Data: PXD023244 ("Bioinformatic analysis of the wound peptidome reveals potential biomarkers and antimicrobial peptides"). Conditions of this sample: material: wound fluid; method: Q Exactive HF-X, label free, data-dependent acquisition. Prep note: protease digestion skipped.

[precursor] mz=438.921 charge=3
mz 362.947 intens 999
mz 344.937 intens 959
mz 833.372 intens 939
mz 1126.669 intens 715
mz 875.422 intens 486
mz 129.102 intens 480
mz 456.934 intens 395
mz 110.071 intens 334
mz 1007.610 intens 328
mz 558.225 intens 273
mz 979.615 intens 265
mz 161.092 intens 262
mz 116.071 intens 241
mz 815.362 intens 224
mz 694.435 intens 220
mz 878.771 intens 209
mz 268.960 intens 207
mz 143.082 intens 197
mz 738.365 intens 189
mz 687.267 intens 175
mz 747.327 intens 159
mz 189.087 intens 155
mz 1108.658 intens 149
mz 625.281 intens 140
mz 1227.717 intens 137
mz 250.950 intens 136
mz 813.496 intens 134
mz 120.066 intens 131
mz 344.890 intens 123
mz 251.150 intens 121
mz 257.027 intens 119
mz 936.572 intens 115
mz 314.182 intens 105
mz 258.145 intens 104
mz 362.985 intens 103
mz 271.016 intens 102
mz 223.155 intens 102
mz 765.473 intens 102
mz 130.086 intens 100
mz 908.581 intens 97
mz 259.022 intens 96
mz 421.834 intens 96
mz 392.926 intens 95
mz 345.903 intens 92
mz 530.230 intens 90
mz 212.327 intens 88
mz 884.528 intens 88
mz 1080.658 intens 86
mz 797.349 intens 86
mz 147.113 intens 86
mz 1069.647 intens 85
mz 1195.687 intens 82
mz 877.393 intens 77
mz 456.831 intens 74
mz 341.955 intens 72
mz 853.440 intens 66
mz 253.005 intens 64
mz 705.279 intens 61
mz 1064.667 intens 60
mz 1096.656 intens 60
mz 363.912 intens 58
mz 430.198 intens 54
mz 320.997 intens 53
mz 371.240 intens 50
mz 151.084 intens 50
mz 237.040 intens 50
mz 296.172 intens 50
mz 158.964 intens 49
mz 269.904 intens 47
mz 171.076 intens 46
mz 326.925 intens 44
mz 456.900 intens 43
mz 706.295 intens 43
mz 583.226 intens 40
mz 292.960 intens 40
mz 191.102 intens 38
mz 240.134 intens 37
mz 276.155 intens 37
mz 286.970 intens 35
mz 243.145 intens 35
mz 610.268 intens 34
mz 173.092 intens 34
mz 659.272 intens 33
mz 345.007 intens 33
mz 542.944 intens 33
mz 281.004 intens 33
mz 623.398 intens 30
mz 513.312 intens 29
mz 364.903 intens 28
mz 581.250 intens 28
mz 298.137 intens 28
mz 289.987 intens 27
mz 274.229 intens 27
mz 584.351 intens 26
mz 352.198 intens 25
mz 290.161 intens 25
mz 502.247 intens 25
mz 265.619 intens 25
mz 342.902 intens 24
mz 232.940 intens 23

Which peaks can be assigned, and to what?
120.066 (y(1)+) | 191.102 (y(2)+) | 813.496 (y(7)+) | 884.528 (y(8)+) | 1069.647 (y(10)+) | 1126.669 (y(11)+) | 1227.717 (y(12)+) | 189.087 (b(2)+) | 1195.687 (b(12)+) | 173.092 (y(2)-H2O+) | 1108.658 (y(11)-H2O+) | 171.076 (b(2)-H2O+) | 161.092 (a(2)+)

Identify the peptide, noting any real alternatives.
STGGKAPRKQLAT
Est. probability: 99%
Could also be: none found

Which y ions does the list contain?
y1, y2, y7, y8, y10, y11 and y12.

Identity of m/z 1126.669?
The peak at m/z 1126.669 is y(11)+: the last 11 residues (GGKAPRKQLAT), charge 1+.